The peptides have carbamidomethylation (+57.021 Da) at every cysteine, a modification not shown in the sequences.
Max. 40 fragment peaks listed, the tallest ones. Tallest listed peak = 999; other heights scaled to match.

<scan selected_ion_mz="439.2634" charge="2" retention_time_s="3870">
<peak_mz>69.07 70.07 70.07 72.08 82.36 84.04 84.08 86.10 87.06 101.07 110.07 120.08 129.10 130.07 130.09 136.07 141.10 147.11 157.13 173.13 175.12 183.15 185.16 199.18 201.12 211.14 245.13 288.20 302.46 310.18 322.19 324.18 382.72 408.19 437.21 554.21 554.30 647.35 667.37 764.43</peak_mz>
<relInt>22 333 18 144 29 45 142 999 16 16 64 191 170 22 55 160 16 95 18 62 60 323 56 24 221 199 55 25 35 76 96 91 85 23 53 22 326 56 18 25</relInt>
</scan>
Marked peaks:
y1 +K	147.11
y2 +Y	310.18
y4 +PF	554.30
y5 +I	667.37
y6 +P	764.43
y6²⁺	382.72
b2 +IP	211.14
y1-H2O	129.10
y1-NH3	130.09
a2	183.15
int PF	245.13
int PFY	408.19
immonium P	70.07
immonium K-NH3	84.08
immonium L/I	86.10
immonium F	120.08
immonium Y	136.07
Putative peptide: IPIPFYK
Match probability: 99%
Elemental formula: C46H68N8O9
Monoisotopic mass: 876.5109 Da
Measured neutral mass: 876.512 Da

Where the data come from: This one is from Nasonia vitripennis. The protease here was trypsin. Run on Q Exactive HF.